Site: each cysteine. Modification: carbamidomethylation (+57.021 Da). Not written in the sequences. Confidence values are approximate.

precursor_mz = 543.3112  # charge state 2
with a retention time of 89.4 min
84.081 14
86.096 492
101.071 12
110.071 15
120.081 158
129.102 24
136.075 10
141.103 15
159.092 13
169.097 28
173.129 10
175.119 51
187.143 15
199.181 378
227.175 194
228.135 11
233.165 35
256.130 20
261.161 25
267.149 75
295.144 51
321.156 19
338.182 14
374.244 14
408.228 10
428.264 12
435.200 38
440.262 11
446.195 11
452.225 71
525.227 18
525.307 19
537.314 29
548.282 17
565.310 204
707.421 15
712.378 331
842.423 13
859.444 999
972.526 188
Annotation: y6 at 859.444, imm L/I at 86.096, a2 at 199.181, y5 at 712.378, y4 at 565.310, b2 at 227.175, y7 at 972.526, imm F at 120.081, internal-FF-CO at 267.149, y3 at 452.225, internal-FF at 295.144, y1 at 175.119, y3-NH3 at 435.200, internal-LF-CO at 233.165, internal-LF at 261.161, y2-NH3 at 321.156, y4-NH3 at 548.282, y2 at 338.182, b3 at 374.244, y6-NH3 at 842.423, internal-IN at 228.135, internal-LFF at 408.228, imm Y at 136.075
Peptide candidates:
- ILFFINYR (confident, 99%)
Modifications: none | Chemical formula: C55H80N12O11 | Bonds covered: 7 of 7 | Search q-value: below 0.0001 | Protein match: RSC6/BAF60A-like with A SWIB domain, related protein (TGME49_248120, S8G9L3) | Protein positions: 317-324 | Protein's organism: Toxoplasma gondii | Measured neutral mass: 1084.608 Da | Residues whose order the peaks leave open: none

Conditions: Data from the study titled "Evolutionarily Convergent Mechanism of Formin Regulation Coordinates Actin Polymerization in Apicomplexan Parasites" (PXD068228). Species sampled: Toxoplasma gondii ME49. Sample conditions: strain: ME49; extract: in-gel tryptic digest. Peptides were produced with trypsin as the protease. MS instrument: Orbitrap Eclipse.